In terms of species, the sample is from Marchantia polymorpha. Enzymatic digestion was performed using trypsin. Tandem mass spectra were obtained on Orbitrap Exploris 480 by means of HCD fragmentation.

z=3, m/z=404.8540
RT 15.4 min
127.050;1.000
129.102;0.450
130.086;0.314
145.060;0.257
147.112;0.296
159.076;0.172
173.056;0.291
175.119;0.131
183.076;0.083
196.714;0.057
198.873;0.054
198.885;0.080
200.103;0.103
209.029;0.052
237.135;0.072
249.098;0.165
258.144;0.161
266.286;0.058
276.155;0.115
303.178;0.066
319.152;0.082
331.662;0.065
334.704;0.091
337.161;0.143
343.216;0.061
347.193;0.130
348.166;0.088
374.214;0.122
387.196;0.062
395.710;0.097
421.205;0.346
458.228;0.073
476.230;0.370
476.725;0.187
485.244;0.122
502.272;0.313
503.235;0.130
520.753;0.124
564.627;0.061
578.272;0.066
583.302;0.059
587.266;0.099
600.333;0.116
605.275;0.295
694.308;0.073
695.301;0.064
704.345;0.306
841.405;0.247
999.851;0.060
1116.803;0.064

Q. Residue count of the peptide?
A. Length: 11 residues.

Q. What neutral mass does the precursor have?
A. 1211.540 Da, found by subtracting 1.00728 from the m/z and multiplying the difference by 3.

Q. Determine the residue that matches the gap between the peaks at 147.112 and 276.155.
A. gap=129.043; residue=glutamate (E); residue mass=129.043

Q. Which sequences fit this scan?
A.
* GDAQHVEEAEK: very high, 99%

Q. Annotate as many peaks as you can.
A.
129.10,y_1-H2O+
130.09,y_1-NH3+
145.06,a_2+
147.11,y_1+
173.06,b_2+
200.10,internal AQ
237.14,internal HV
258.14,y_2-H2O+
276.16,y_2+
337.16,internal AQH
347.19,y_3+
421.21,y_7++
458.23,y_4-H2O+
476.23,y_4+
476.73,y_8-NH3++
520.75,y_9++
578.27,y_10++
587.27,y_5-H2O+
605.28,y_5+
704.35,y_6+
841.41,y_7+

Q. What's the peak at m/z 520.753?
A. Peak at m/z 520.753, assigned y_9++: the last 9 residues (AQHVEEAEK), charge 2+.

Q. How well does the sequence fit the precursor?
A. Calc. m/z 404.8546, error -1.4 ppm.